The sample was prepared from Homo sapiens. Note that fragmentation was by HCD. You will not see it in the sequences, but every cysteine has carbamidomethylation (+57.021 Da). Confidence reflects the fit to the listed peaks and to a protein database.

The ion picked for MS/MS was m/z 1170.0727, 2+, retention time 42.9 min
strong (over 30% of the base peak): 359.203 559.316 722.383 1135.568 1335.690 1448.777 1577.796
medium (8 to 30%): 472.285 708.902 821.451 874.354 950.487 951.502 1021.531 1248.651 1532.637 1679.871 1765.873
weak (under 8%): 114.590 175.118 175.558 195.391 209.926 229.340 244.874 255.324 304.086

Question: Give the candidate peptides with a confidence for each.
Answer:
  ATTEGNSTELSINAEVYSLPSR (99%)

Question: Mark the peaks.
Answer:
ion	m/z
y3	359.203
y10	1135.568
y12	1335.690
y6	722.383
y5	559.316
y14	1577.796
y13	1448.777
y8	950.487
y7	821.451
y11	1248.651
y16	1765.873
y9	1021.531
y4	472.285
b9-NH3	874.354
y1	175.118